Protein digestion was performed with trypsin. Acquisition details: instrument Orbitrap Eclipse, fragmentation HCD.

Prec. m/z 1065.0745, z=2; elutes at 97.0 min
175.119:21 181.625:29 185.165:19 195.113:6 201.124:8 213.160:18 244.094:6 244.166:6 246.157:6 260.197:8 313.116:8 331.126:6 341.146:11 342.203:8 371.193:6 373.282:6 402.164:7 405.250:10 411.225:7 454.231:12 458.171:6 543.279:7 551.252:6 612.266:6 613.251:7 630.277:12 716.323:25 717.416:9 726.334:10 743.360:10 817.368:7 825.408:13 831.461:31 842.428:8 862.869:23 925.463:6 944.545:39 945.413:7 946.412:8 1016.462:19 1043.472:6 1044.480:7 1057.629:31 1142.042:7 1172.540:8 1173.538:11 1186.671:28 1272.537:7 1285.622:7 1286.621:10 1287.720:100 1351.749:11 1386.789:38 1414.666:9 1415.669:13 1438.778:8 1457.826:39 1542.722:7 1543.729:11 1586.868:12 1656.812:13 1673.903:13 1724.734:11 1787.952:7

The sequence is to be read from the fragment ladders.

A precursor at m/z 1065.0745 with charge 2+ means a neutral mass of 2128.134 Da.

y series from the C-terminal end, starting value H2O + H+ (19.018):
y2 260.197: +241.179 = possibly K + L/I (order not shown)
y3 373.282: +113.085 = L/I
y? 717.416: +344.134 = residues left unassigned
y? 831.461: +114.045 = N
y? 944.545: +113.084 = L/I
y? 1057.629: +113.084 = L/I
y? 1186.671: +129.042 = E
y? 1287.720: +101.049 = T
y? 1386.789: +99.069 = V
y? 1457.826: +71.037 = A
y? 1586.868: +129.042 = E
y? 1673.903: +87.035 = S
y? 1787.952: +114.049 = N
Whole peptide (MH+) minus the last y ion: 341.19 = residues left unassigned

The b ions, taken from the N-terminus, build up from a proton (1.007):
b2 213.160: +212.153 = possibly L/I + V (order not shown)
b3 342.203: +129.043 = E
b5 543.279: +201.076 = possibly N + S (order not shown)
b7 743.360: +200.081 = possibly A + E (order not shown)
b8 842.428: +99.068 = V

These singly charged ions give only part of the sequence: [212.153]ENSEAVTELLN[344.134]L[241.179]. Leu and Ile weigh the same, so both are written L.

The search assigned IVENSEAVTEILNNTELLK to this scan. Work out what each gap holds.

212.153: IV, 212.152 by calculation
344.134: NTE, 344.133 by calculation
241.179: LK, 241.179 by calculation
Its calculated mass is 2128.126 Da, and the precursor gives 2128.134.

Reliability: confident, 99%
Assignments: {"y11+": 1287.72, "y8+": 944.55, "y13+": 1457.83, "y12+": 1386.79, "y7+": 831.46, "y9+": 1057.63, "y10+": 1186.67, "a2+": 185.17, "b2+": 213.16, "y15+": 1673.90, "b8-NH3+": 825.41, "y14+": 1586.87, "b7-NH3+": 726.33, "b7+": 743.36, "y6+": 717.42, "b8+": 842.43, "b3+": 342.20, "int(ENS-H2O)": 313.12, "y2+": 260.20, "int(VT)": 201.12, "int(NSEA)": 402.16, "b5+": 543.28, "y16+": 1787.95, "y3+": 373.28, "int(EN)": 244.09, "b9-H2O+": 925.46, "int(ENS)": 331.13}